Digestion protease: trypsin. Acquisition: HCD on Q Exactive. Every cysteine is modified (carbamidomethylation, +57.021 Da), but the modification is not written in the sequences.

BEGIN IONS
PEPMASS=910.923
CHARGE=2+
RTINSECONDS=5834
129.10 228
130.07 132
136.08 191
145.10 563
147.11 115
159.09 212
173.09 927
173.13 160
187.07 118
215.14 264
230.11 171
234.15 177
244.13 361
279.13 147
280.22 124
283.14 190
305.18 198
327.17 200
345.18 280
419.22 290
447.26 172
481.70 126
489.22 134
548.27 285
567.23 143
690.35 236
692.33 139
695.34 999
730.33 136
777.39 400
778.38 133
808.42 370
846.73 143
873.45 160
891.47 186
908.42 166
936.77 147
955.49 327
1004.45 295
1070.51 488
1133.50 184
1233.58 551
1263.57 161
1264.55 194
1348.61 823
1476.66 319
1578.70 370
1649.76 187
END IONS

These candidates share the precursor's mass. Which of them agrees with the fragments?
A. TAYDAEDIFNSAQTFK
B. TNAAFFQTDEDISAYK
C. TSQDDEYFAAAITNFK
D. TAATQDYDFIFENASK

D. Totals of matched b and y ions: 2 for A, 1 for B, 2 for C and 15 for D.

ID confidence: 0.99
Labelled peaks:
129.10	y1-H2O
136.08	imm Y
145.10	a2
147.11	y1
173.09	b2
230.11	internal TQ
234.15	y2
244.13	b3
305.18	y3
327.17	b4-H2O
345.18	b4
419.22	y4
548.27	y5
695.34	y6
730.33	y12-NH3(2+)
808.42	y7
955.49	y8
1070.51	y9
1233.58	y10
1348.61	y11
1476.66	y12